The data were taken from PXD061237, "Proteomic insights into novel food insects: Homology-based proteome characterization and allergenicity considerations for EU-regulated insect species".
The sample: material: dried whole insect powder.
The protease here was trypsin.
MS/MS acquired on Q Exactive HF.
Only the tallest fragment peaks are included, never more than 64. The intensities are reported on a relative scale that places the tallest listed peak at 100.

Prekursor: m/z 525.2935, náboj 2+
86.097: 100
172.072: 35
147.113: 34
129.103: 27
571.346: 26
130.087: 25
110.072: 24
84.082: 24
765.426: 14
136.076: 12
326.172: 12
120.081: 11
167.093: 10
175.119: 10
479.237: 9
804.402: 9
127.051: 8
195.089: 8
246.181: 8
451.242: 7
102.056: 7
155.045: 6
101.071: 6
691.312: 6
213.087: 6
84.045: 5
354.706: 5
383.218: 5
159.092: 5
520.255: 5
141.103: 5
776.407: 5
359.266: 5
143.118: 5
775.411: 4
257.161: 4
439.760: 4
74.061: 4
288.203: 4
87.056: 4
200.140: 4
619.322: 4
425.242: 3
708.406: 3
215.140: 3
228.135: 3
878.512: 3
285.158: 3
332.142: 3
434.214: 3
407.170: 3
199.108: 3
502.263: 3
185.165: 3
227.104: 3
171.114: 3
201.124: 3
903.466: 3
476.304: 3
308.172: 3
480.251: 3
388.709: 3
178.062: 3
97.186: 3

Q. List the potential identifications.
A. GNIGHPDIVK (very high)

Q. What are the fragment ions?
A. 84.082: Imm-K-NH3 | 86.097: Imm-L/I | 87.056: Imm-N | 110.072: Imm-H | 129.103: y1-H2O+ | 130.087: y1-NH3+ | 143.118: int IG-CO | 147.113: y1+ | 155.045: b2-NH3+ | 167.093: int GH-CO | 171.114: int IG | 172.072: b2+ | 195.089: int GH | 200.140: int NI-CO | 213.087: int PD | 228.135: int NI | 246.181: y2+ | 257.161: a3+ | 285.158: b3+ | 308.172: int IGH | 326.172: int PDI | 354.706: y6++ | 359.266: y3+ | 383.218: y7++ | 407.170: int GHPD | 425.242: int PDIV | 439.760: y8++ | 451.242: a5+ | 479.237: b5+ | 571.346: y5+ | 691.312: b7+ | 708.406: y6+ | 765.426: y7+ | 776.407: a8+ | 804.402: b8+ | 878.512: y8+ | 903.466: b9+

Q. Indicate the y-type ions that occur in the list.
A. y1, y2, y3, y5, y6, y7 and y8.